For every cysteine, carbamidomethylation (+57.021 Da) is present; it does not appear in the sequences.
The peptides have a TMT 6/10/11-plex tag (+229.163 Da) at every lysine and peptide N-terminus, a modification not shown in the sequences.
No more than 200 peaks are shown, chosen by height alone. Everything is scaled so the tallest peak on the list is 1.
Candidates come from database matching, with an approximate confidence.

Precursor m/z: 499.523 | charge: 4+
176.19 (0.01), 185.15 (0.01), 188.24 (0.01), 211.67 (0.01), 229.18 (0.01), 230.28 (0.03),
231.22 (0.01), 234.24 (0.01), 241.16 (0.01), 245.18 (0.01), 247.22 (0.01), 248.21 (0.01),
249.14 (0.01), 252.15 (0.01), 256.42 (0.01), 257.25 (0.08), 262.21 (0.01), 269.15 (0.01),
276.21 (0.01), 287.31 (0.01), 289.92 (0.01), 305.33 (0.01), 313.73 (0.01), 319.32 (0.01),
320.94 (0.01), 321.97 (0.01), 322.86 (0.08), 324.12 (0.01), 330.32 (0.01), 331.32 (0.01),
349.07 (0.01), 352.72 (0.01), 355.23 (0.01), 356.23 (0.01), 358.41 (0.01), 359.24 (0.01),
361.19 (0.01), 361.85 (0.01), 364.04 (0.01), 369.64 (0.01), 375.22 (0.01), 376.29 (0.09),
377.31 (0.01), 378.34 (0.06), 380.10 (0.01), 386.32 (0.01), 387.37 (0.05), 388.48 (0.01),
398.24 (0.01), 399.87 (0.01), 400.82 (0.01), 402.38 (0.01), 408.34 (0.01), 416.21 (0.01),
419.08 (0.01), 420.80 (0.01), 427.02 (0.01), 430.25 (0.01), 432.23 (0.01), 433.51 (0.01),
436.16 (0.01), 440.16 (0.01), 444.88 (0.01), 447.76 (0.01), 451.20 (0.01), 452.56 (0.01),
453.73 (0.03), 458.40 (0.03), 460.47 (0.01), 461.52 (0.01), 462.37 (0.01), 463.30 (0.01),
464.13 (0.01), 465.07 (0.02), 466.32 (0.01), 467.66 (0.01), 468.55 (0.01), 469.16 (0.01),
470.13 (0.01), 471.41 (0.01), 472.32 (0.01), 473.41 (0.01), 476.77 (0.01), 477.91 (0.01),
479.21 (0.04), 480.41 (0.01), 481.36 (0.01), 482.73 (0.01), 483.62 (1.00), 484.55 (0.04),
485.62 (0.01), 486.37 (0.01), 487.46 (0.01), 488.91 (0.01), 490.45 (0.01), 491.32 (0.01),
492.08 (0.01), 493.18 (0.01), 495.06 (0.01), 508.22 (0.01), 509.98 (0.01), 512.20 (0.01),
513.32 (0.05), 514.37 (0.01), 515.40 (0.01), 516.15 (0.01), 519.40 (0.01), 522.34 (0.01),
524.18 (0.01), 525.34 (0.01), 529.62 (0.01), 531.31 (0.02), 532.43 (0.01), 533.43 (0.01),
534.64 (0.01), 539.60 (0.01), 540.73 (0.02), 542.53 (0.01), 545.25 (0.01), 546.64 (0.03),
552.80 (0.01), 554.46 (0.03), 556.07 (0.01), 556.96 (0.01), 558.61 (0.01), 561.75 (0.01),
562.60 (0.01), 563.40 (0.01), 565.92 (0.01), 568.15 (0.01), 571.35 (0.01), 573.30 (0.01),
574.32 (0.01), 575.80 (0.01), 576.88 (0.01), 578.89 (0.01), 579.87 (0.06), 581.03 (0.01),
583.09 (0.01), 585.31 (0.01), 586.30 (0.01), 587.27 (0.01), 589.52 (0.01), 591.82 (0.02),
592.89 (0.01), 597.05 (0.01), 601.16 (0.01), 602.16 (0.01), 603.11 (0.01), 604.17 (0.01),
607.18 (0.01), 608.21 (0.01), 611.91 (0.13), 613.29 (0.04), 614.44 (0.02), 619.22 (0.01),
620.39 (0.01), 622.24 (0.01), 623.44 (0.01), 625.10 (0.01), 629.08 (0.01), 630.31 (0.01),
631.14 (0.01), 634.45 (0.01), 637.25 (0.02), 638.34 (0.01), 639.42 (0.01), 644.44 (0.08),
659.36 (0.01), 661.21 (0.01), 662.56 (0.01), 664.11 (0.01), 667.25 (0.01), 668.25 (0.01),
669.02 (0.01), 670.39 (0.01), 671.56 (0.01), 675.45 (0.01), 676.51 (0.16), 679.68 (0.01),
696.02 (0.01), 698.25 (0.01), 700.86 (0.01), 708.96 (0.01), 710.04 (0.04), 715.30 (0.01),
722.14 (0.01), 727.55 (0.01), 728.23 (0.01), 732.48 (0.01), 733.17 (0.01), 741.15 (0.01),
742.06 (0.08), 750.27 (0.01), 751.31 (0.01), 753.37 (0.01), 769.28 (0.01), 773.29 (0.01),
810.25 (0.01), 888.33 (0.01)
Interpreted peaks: 376.29 y1 +K, 513.32 y2 +H, 257.25 y2++, 644.44 y3 +M, 322.86 y3++, 387.37 y4++ +E, 453.73 y7+++ +LKD, 554.46 b5++, 611.91 b6++ +D, 676.51 b7++ +E, 742.06 b8++ +M, 377.31 y1 isotope, 514.37 y2 isotope
Interpretation: M(ox)MELKDEMHK (75%) or MM(ox)ELKDEMHK (25%)
The site of the modification is ambiguous.
Observed mass: 1994.063 Da

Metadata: The sample was prepared from Paratrimastix pyriformis. The sample: material: cells; tmt channels: differential centrifugation subcellular fractions (LOPIT). Proteolytic enzyme: trypsin. The peptide ions were fragmented by CID; the mass spectrometer was Orbitrap Fusion. MS2 resolution: low (0.5 m/z tolerance).